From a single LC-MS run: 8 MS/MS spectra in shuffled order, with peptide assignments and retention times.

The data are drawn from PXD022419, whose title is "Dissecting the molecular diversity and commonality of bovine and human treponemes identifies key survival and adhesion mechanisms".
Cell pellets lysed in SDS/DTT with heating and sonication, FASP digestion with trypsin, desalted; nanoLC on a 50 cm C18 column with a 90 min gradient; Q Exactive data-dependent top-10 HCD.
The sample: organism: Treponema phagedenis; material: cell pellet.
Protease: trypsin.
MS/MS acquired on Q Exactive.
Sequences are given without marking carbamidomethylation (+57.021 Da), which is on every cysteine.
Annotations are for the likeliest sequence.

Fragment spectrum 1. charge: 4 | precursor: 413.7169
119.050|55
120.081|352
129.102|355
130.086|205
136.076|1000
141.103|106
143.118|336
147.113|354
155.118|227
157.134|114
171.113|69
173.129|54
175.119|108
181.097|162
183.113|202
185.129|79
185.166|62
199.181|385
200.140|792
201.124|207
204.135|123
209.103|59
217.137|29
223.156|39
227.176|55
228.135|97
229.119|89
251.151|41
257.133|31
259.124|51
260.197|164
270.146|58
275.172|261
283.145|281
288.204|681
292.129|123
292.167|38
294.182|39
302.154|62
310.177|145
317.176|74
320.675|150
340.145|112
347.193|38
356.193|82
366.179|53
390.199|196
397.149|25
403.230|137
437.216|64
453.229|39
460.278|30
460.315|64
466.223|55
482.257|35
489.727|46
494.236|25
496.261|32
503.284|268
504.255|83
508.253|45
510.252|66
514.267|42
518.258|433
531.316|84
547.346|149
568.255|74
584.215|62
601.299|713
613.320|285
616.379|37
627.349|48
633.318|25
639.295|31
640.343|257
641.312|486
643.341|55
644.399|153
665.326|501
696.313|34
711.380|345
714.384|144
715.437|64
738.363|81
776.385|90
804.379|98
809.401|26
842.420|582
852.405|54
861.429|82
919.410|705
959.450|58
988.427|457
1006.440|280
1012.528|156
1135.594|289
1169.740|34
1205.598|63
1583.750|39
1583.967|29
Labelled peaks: y1 (147.113) | y2 (260.197) | y4 (460.315) | y5 (547.346) | b4 (504.255) | b5 (641.312) | b6 (804.379) | b7 (919.410) | b8 (1006.440) | y1-H2O (129.102) | y1-NH3 (130.086) | y7-H2O (715.437) | b8-H2O (988.427) | a5 (613.320) | a6 (776.385) | imm. F (120.081) | imm. Y (136.076)
Top hit: FRAEHYDSVSSILK
Confidence: firm, 99%
Likely interfering peptide: NIGIMAHIDAGK, 3+, precursor 413.89. Ions: y2 (204.135) | b2 (228.135) | y3 (275.172) | y4 (390.199) | y5 (503.284) | y6 (640.343) | y7 (711.380) | y8 (842.420) | y10 (1012.528)
Eluted at 40.2 min

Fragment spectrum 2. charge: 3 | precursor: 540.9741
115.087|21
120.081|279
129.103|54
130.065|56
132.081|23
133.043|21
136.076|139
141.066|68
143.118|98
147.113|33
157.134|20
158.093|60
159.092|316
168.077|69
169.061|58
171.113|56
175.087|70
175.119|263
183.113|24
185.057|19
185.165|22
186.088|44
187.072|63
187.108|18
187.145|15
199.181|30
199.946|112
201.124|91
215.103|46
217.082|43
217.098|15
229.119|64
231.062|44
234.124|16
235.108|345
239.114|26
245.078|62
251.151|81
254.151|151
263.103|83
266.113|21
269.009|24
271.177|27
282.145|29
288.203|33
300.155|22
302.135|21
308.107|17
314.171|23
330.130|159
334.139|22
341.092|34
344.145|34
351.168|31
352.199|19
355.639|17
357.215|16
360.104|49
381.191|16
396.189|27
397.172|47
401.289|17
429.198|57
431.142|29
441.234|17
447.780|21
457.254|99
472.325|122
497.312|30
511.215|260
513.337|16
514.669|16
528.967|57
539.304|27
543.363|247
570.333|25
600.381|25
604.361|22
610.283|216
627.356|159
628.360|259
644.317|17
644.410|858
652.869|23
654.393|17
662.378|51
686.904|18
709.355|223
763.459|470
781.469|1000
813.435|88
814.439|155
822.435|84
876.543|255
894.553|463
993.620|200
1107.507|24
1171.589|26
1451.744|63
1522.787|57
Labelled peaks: y1 (175.119) | y2 (288.203) | y3 (401.289) | y4 (472.325) | y5 (543.363) | y6 (644.410) | y7 (781.469) | y8 (894.553) | y8(2+) (447.780) | y9 (993.620) | y9(2+) (497.312) | y11(2+) (604.361) | b2 (186.088) | y7-H2O (763.459) | y8-H2O (876.543) | y12-H2O(2+) (652.869) | b2-H2O (168.077) | b2-NH3 (169.061) | b3-NH3 (282.145) | b4-H2O (396.189) | b4-NH3 (397.172) | b5-H2O (511.215) | b6-H2O (610.283) | b7-H2O (709.355) | b8-H2O (822.435) | a2 (158.093) | a3 (271.177) | int(GI-CO) (143.118) | int(GI) (171.113) | int(DV-CO) (187.108) | int(ID-CO) (201.124) | int(DV) (215.103) | int(ID) (229.119) | int(DD) (231.062) | int(HT) (239.114) | int(LH) (251.151) | int(DVV) (314.171) | int(DDV) (330.130) | int(IDD) (344.145) | int(LHT) (352.199) | int(TAAL) (357.215) | int(HTAA) (381.191) | int(DDVV) (429.198)
Top hit: QGIDDVVLHTAALLR
Confidence: firm, 99%
Eluted at 67.4 min

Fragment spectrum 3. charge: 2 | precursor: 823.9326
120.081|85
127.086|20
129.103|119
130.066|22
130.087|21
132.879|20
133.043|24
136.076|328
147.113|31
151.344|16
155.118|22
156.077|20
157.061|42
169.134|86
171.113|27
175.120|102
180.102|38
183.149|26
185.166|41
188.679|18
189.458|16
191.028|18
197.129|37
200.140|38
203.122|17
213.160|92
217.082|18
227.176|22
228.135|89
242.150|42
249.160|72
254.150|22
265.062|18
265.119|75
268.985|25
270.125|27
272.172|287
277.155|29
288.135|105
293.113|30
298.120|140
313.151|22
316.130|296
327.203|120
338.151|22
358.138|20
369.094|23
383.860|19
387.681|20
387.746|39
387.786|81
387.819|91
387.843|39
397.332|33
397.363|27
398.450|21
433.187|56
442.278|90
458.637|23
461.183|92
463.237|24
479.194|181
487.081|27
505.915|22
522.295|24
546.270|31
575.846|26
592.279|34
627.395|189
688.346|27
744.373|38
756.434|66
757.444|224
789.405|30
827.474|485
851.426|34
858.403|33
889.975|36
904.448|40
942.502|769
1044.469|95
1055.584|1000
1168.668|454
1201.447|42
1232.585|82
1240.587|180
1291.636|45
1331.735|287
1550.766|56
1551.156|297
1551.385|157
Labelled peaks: y1 (175.120) | y4 (442.278) | y6 (627.395) | y7 (756.434) | y8 (827.474) | y9 (942.502) | y10 (1055.584) | y11 (1168.668) | y12 (1331.735) | b2 (316.130) | b3 (479.194) | b4 (592.279) | y9-NH3(2+) (463.237) | b2-H2O (298.120) | b3-H2O (461.183) | a2 (288.135) | int(LG) (171.113) | int(II) (227.176) | int(YI-CO) (249.160) | int(YI) (277.155) | imm. Y (136.076)
Top hit: EWYIIDAEGKPLGR
Confidence: firm, 99%
Eluted at 56.2 min

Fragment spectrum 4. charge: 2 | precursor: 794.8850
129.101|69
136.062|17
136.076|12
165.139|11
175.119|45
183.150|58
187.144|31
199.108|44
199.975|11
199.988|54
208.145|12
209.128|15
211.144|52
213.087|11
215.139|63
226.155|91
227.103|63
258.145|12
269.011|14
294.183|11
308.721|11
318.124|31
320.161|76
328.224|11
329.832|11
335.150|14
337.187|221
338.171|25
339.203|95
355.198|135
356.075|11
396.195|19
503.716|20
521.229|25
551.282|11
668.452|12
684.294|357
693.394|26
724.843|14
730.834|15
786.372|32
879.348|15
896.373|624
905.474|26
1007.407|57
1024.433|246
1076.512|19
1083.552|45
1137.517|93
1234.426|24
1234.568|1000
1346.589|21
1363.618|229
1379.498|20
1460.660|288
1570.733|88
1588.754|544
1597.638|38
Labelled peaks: y1 (175.119) | y2 (335.150) | y3 (521.229) | y4 (684.294) | y6 (896.373) | y7 (1024.433) | y8 (1137.517) | y9 (1234.568) | y10 (1363.618) | y11 (1460.660) | y11(2+) (730.834) | b2 (226.155) | b3 (355.198) | b6 (693.394) | b8 (905.474) | y2-NH3 (318.124) | y6-NH3 (879.348) | y7-NH3 (1007.407) | y7-H2O(2+) (503.716) | y10-NH3 (1346.589) | b2-H2O (208.145) | b2-NH3 (209.128) | b3-H2O (337.187) | b3-NH3 (338.171) | precursor-NH3(2+) (786.372) | precursor (1588.754) | int(PI-CO) (183.150) | int(PE-CO) (199.108) | int(PI) (211.144) | int(PD) (213.087) | int(PE) (227.103) | int(PIQ) (339.203) | int(PIQPD) (551.282) | imm. Y (136.076)
Top hit: KPEPIQPDYWCR
Confidence: firm, 99%
Eluted at 40.7 min

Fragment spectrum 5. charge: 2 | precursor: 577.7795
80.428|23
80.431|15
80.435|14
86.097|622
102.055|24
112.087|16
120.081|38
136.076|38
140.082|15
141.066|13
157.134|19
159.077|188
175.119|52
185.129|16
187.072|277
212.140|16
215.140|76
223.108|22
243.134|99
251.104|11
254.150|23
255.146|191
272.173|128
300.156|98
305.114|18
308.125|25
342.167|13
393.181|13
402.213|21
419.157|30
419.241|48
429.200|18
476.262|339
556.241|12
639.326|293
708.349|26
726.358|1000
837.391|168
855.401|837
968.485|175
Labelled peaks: y1 (175.119) | y2 (272.173) | y3 (419.241) | y4 (476.262) | y5 (639.326) | y6 (726.358) | y7 (855.401) | y8 (968.485) | b2 (187.072) | b3 (300.156) | b4 (429.200) | y2-NH3 (255.146) | y3-NH3 (402.213) | y6-H2O (708.349) | y7-H2O (837.391) | a2 (159.077) | int(AL-CO) (157.134) | int(AL) (185.129) | int(LE-CO) (215.140) | int(SY-CO) (223.108) | int(LE) (243.134) | int(SY) (251.104) | int(SYG) (308.125) | imm. L/I (86.097) | imm. E (102.055) | imm. R-NH3 (112.087) | imm. F (120.081) | imm. Y (136.076)
Top hit: DALESYGFPR
Confidence: firm, 99%
Eluted at 53.2 min

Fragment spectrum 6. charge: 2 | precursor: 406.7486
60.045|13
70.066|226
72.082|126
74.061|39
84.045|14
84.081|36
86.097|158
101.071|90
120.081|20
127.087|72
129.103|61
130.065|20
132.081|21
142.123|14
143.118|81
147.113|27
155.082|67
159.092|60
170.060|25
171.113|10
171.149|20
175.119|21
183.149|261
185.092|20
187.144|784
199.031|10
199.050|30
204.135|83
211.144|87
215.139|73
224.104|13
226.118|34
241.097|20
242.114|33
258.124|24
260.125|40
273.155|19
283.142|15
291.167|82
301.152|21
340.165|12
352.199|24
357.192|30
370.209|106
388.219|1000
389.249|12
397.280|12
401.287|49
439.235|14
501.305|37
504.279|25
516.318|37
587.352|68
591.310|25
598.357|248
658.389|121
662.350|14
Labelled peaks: y1 (147.113) | y2 (204.135) | y3 (291.167) | y4 (388.219) | y5 (501.305) | y6 (598.357) | b2 (215.139) | y1-H2O (129.103) | y3-H2O (273.155) | y4-H2O (370.209) | a1 (74.061) | a2 (187.144) | int(LP-CO) (183.149) | int(PS) (185.092) | int(LP) (211.144) | int(PSG-H2O) (224.104) | int(PSG) (242.114) | imm. S (60.045) | imm. P (70.066) | imm. K-NH3 (84.081) | imm. L/I (86.097)
Top hit: TLPIPSGK
Confidence: firm, 99%
Likely interfering peptide: WAVVVASDNKK, 3+, precursor 406.23. Ions: b2 (258.124) | b3 (357.192) | y3 (389.249) | y4 (504.279) | y5 (591.310) | y6 (662.350)
Eluted at 33.6 min

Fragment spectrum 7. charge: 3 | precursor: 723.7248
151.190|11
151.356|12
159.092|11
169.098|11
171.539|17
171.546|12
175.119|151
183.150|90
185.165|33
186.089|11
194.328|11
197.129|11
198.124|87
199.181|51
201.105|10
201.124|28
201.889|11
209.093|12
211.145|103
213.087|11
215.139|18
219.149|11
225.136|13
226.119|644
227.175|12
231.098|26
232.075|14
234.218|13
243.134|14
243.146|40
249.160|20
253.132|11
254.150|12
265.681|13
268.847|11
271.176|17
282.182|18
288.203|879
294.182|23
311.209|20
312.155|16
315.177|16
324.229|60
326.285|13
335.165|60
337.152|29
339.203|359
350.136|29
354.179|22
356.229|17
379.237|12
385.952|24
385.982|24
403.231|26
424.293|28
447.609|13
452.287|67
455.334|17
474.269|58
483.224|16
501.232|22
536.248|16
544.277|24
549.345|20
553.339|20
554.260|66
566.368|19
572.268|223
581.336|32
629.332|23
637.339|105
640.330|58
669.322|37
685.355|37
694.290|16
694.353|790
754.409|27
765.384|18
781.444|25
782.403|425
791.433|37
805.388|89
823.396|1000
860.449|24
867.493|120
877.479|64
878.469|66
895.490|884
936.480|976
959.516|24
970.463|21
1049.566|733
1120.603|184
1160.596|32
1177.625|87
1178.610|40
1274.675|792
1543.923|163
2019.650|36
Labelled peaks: y1 (175.119) | y2 (288.203) | y3 (403.231) | y4 (474.269) | y6 (694.353) | y7 (823.396) | y8 (936.480) | y9 (1049.566) | y10 (1177.625) | y11 (1274.675) | b2 (243.146) | b4 (501.232) | b5 (572.268) | b6 (669.322) | b6(2+) (335.165) | b7 (782.403) | b8 (895.490) | b10 (1120.603) | y2-NH3 (271.176) | y7-H2O (805.388) | y10-NH3 (1160.596) | y11-NH3(2+) (629.332) | b2-H2O (225.136) | b2-NH3 (226.119) | b3-H2O (354.179) | b4-H2O (483.224) | b5-H2O (554.260) | b7-NH3 (765.384) | b8-H2O (877.479) | b8-NH3 (878.469) | a5 (544.277) | a7 (754.409) | a8 (867.493) | int(AP) (169.098) | int(PI-CO) (183.150) | int(IL-CO) (199.181) | int(PI) (211.145) | int(IE-CO) (215.139) | int(IL) (227.175) | int(IE) (243.134) | int(API) (282.182) | int(PIL) (324.229) | int(LPQ) (339.203) | int(EGY) (350.136) | int(ILPQ) (452.287)
Top hit: NKEEAPILPQLIEGYADLR
Confidence: firm, 99%
Eluted at 68.5 min

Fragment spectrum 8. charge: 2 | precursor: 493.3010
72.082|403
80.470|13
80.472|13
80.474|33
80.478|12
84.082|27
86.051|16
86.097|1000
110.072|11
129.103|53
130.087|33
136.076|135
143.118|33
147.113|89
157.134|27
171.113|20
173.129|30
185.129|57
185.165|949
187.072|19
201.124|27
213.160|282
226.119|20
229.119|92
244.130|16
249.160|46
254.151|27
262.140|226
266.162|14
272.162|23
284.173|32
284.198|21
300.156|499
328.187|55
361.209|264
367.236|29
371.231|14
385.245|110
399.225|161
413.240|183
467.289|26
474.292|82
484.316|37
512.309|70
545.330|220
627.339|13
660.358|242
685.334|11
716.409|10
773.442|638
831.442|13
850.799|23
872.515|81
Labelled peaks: y1 (147.113) | y2 (262.140) | y3 (361.209) | y4 (474.292) | y5 (545.330) | y6 (660.358) | y7 (773.442) | y8 (872.515) | b2 (213.160) | b5 (512.309) | y1-H2O (129.103) | y1-NH3 (130.087) | y2-H2O (244.130) | a2 (185.165) | a5 (484.316) | int(AL-CO) (157.134) | int(AL) (185.129) | int(DA) (187.072) | int(LD-CO) (201.124) | int(LD) (229.119) | int(ALV) (284.198) | int(LDA) (300.156) | int(VLD) (328.187) | int(VLDA) (399.225) | int(LDAL) (413.240) | imm. V (72.082) | imm. K-NH3 (84.082) | imm. L/I (86.097)
Top hit: LVLDALVDK
Confidence: firm, 99%
Eluted at 54.5 min